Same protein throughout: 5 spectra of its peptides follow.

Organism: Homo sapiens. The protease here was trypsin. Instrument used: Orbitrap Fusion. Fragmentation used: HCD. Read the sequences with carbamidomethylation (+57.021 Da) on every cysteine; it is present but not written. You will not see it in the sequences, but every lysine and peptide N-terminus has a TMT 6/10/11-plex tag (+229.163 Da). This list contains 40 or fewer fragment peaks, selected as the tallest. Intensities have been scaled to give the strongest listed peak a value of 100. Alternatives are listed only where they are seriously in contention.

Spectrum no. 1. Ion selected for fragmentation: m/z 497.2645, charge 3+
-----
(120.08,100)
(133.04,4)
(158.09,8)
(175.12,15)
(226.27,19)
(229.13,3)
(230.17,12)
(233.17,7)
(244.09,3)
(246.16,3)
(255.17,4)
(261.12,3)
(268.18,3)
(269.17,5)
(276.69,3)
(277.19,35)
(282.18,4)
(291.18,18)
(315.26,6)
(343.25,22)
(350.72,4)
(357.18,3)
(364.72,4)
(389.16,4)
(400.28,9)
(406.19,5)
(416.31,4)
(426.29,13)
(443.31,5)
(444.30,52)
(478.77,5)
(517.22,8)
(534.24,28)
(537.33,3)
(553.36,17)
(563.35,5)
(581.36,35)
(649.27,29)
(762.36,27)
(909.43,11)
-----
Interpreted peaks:
y1 +R 175.12
y2 +A 246.16
y3 +C 406.19
y4 +Q 534.24
y5 +D 649.27
y6 +L 762.36
y7 +F 909.43
b1 +L 343.25
b2 +T 444.30
b3 +H 581.36
b3²⁺ 291.18
b4²⁺ +F 364.72
b6²⁺ +LD 478.77
y1-NH3 158.09
y2-NH3 229.13
y3-NH3 389.16
y4-NH3 517.22
b2-H2O 426.29
b3-H2O 563.35
b3-H2O²⁺ 282.18
a1 315.26
a2 416.31
a3 553.36
internal DQ 244.09
internal LDQ 357.18
immonium F 120.08
immonium C(cam) 133.04
whole tag 230.17
Suggested sequence: LTHFLDQCAR
How sure: confident

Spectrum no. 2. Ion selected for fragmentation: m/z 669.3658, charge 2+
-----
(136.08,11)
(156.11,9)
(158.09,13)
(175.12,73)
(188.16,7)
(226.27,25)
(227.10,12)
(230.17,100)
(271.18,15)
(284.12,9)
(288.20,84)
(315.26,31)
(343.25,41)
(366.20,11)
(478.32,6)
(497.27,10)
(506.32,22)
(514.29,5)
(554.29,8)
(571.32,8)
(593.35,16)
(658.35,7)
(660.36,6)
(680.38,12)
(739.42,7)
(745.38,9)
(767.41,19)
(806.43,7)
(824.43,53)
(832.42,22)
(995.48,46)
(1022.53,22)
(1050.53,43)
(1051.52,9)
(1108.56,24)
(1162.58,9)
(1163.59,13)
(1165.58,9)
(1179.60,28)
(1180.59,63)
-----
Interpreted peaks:
y1 +R 175.12
y2 +L 288.20
y4 +PE 514.29
y5 +G 571.32
y6 +S 658.35
y7 +S 745.38
y8 +S 832.42
y9 +Y 995.48
b1 +L 343.25
b2 +Y 506.32
b3 +S 593.35
b4 +S 680.38
b5 +S 767.41
b6 +G 824.43
b8 +PE 1050.53
y1-NH3 158.09
y2-NH3 271.18
y4-NH3 497.27
y5-NH3 554.29
b6-H2O 806.43
a1 315.26
a2 478.32
a5 739.42
a8 1022.53
precursor-H2O²⁺ 660.36
internal PE 227.10
internal GPE 284.12
immonium Y 136.08
whole tag 230.17
Suggested sequence: LYSSSGPELR
How sure: confident

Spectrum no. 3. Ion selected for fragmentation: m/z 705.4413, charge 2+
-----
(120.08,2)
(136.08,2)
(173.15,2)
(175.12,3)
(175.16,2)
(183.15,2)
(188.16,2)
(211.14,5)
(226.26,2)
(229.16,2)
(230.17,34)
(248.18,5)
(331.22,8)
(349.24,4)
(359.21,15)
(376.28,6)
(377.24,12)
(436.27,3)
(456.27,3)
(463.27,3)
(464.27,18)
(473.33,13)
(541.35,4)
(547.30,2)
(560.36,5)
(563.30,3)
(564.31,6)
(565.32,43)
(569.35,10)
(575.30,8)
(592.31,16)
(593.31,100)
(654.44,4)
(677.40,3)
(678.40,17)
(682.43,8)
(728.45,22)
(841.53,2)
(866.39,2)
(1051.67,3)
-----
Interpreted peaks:
y1 +K 376.28
y2 +P 473.33
y3 +S 560.36
y5 +PA 728.45
y6 +I 841.53
y8 +PL 1051.67
b1 +E 359.21
b2 +P 456.27
b3 +L 569.35
b4 +I 682.43
a1 331.22
a3 541.35
a4 654.44
whole tag 230.17
Suggested sequence: EPLIPASPK
How sure: confident

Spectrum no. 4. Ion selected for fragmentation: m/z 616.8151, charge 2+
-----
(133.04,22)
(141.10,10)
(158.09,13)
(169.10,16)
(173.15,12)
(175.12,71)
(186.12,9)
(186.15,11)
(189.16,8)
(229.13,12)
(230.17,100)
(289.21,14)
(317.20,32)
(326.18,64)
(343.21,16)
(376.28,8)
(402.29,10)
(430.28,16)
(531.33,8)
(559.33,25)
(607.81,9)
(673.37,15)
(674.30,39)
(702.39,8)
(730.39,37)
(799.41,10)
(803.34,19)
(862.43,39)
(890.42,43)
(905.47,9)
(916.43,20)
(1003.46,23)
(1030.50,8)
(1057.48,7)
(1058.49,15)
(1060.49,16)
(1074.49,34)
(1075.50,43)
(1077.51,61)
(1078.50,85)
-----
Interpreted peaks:
y1 +R 175.12
y3 +PA 343.21
y7 674.30
y8 +E 803.34
y9 +L 916.43
b1 +S 317.20
b2 +L 430.28
b3 +E 559.33
b5 +GG 673.37
b6 +G 730.39
b7 +C 890.42
y1-NH3 158.09
y2-NH3 229.13
y3-NH3 326.18
a1 289.21
a2 402.29
a3 531.33
a6 702.39
a7 862.43
precursor-H2O²⁺ 607.81
internal PA-CO 141.10
internal PA 169.10
immonium C(cam) 133.04
whole tag 230.17
Suggested sequence: SLEGGGCPAR
How sure: confident

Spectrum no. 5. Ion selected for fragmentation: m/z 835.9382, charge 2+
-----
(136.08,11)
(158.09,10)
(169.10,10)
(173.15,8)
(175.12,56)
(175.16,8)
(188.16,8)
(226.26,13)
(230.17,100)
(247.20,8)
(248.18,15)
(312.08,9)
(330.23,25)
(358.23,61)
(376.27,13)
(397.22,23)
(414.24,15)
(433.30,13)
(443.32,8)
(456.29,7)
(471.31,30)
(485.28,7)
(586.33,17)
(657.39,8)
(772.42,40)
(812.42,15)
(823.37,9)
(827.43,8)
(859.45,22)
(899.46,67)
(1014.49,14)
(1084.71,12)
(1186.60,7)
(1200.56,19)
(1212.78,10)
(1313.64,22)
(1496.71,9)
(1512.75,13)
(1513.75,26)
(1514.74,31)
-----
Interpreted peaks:
y1 +R 175.12
y4 +PAA 414.24
y5 +A 485.28
y6 +T 586.33
y8 +PE 812.42
y9 +S 899.46
y10 +D 1014.49
y11 +W 1200.56
y12 +L 1313.64
b1 +Q 358.23
b2 +L 471.31
b3 +W 657.39
b4 +D 772.42
b5 +S 859.45
b8 +PET 1186.60
y1-NH3 158.09
y4-NH3 397.22
a1 330.23
a2 443.32
precursor-NH3²⁺ 827.43
internal AP 169.10
whole tag 230.17
Suggested sequence: QLWDSPETAPAAR
How sure: confident

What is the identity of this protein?
FH1/FH2 domain-containing protein 1 (FHOD1, Q9Y613).

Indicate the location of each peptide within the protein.
LYSSSGPELR (127-136), SLEGGGCPAR (367-376), QLWDSPETAPAAR (482-494), EPLIPASPK (517-525), LTHFLDQCAR (929-938).

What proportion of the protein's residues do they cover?
52 of 1164 residues covered (4%).